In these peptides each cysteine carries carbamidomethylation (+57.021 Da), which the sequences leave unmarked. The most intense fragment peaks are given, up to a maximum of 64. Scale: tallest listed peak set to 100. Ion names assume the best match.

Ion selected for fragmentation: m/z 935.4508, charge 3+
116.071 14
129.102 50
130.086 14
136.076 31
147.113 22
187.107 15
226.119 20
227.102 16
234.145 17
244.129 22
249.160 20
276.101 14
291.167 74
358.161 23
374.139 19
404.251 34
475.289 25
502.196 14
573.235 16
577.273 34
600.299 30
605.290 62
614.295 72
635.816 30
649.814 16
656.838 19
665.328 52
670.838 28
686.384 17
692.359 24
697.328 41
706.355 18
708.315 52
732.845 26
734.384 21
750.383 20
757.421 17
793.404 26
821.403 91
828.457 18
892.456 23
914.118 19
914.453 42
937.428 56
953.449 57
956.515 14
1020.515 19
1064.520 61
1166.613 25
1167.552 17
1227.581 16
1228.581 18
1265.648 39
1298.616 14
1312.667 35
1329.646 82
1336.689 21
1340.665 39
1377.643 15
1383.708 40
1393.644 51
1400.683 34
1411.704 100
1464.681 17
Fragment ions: 129.102 is y1-H2O, 130.086 is y1-NH3, 136.076 is immonium Y, 147.113 is y1, 227.102 is internal-PE, 234.145 is y2, 244.129 is internal-DK, 276.101 is internal-M(ox)Q, 291.167 is y3, 374.139 is internal-PEM(ox), 404.251 is y4, 475.289 is y5, 502.196 is internal-PEM(ox)Q, 573.235 is internal-PEM(ox)QA, 577.273 is b4, 605.290 is b9-H2O 2+, 614.295 is b9 2+, 665.328 is y13-CH4SO 2+, 670.838 is b10 2+, 686.384 is y7-CH4SO, 697.328 is y13 2+, 706.355 is b11 2+, 708.315 is b5, 732.845 is y14 2+, 750.383 is y7, 757.421 is y8-CH4SO, 793.404 is a6, 821.403 is b6, 828.457 is y9-CH4SO, 892.456 is y9, 914.118 is prec-CH4SO 3+, 914.453 is prec-CH4SO 3+ M+1, 956.515 is y10-CH4SO, 1020.515 is y10, 1064.520 is b8, 1167.552 is y11, 1227.581 is b9, 1228.581 is b9 M+1, 1312.667 is a10, 1329.646 is y13-CH4SO, 1340.665 is b10, 1383.708 is a11, 1393.644 is y13, 1400.683 is y14-CH4SO, 1411.704 is b11, 1464.681 is y14
Best match: RYQEMIDKYIAPEM(ox)QAAM(ox)QAIGSK
Confidence: high
Modified residues: oxidation on M14 and oxidation on M18 | Molecular formula: C120H194N32O39S3 | Calculated mass: 2803.3343 Da | Intensity explained: 77% | Backbone bonds with an ion: 16 of 23 | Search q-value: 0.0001 | Order not fixed by the main ion series: R1-E4, D7-K8, P12-E13, M18-Q19

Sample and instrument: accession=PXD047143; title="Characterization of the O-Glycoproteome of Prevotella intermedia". Species sampled: Prevotella intermedia ATCC 25611 = DSM 20706. Conditions of this sample: strain: ATCC 25611. Protein digestion was performed with trypsin. Spectra were acquired on Orbitrap Fusion Lumos.